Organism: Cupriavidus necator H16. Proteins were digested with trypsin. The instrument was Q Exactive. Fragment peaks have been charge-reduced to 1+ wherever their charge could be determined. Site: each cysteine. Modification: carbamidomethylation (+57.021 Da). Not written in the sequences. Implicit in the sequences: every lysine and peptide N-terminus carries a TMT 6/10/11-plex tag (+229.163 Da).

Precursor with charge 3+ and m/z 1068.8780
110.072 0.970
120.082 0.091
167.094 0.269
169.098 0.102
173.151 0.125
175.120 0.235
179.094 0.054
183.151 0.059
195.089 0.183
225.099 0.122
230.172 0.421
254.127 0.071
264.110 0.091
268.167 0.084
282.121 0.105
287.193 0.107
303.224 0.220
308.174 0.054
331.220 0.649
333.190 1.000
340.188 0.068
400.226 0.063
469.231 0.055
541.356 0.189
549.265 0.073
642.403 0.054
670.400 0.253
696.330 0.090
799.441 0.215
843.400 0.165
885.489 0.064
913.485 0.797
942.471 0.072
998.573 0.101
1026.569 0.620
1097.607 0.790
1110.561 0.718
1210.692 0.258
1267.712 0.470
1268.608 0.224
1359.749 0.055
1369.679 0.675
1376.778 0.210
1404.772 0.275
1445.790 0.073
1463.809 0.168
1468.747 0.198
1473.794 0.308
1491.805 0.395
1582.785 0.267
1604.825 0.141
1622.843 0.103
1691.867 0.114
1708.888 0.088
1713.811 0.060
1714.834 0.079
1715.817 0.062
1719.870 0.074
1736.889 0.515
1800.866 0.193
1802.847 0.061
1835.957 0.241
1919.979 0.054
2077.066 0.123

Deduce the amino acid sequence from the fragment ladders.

The precursor has m/z 1068.8780 and charge 3+, which gives a neutral mass of 3203.612 Da.

Reading from the C-terminal end, the y series starts at water plus a proton (19.018):
y1 175.120: +156.102 = R
y3 333.190: +158.070 = a gap that could be A + S, or G + T
y5 549.265: +216.075 = a gap that could be D + T, or E + S
y6 696.330: +147.065 = F
y7 843.400: +147.070 = F
y8 942.471: +99.071 = V
y10 1110.561: +168.090 = a gap that could be A + P
y 1369.679: +259.118 = a gap that could be C(+57.02) + V, or M + Q
y 1468.747: +99.068 = V
y 1582.785: +114.038 = N
y 1800.866: +218.081 = a gap that could be A + M(+15.99), or M + S
From the last y ion to the whole peptide (MH+): 1403.75 = a gap that this step does not resolve

b series from the N-terminal end, starting value H+ (1.007):
b1 331.220: +330.213 = T with the terminal +229.16
b3 541.356: +210.136 = a gap that could be L/I + P
b4 670.400: +129.044 = E
b5 799.441: +129.041 = E
b6 913.485: +114.044 = N
b7 1026.569: +113.084 = L/I
b8 1097.607: +71.038 = A
b9 1210.692: +113.085 = L/I
b10 1267.712: +57.020 = G
b11 1404.772: +137.060 = H
b12 1491.805: +87.033 = S
b13 1622.843: +131.038 = M
b14 1736.889: +114.046 = N
b15 1835.957: +99.068 = V

The steps fix T[210.136 Da]EENLALGHSMNV[259.118 Da][168.090 Da]VFF[216.075 Da][158.070 Da]R, where a mass stands for residues that they leave open. Read L as L or I.

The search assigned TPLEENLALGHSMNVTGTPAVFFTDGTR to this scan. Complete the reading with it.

The gap of 210.136 is PL, calculated 210.137.
The gap of 259.118 is TGT, calculated 259.117.
The gap of 168.090 is PA, calculated 168.090.
The gap of 216.075 is TD, calculated 216.075.
The gap of 158.070 is GT, calculated 158.069.
Its calculated mass is 3203.612 Da, and the precursor gives 3203.612.

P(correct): 99%
What each peak is:
110.072: imm(H)
120.082: imm(F)
167.094: int. GH-CO
169.098: int. PA
175.120: y1
195.089: int. GH
225.099: int. HS
230.172: intact tag
264.110: int. GHS-H2O
268.167: int. PAV
282.121: int. GHS
303.224: a1
308.174: int. LGH
331.220: b1
333.190: y3
340.188: int. PLE
469.231: int. PLEE
541.356: b3
549.265: y5
642.403: a4
670.400: b4
696.330: y6
799.441: b5
843.400: y7
885.489: a6
913.485: b6
942.471: y8
998.573: a7
1026.569: b7
1097.607: b8
1110.561: y10
1210.692: b9
1267.712: b10
1369.679: y13
1376.778: a11
1404.772: b11
1463.809: a12
1468.747: y14
1473.794: b12-H2O
1491.805: b12
1582.785: y15
1604.825: b13-H2O
1622.843: b13
1708.888: a14
1719.870: b14-NH3
1736.889: b14
1800.866: y17
1835.957: b15
1919.979: b16-NH3
2077.066: b18-H2O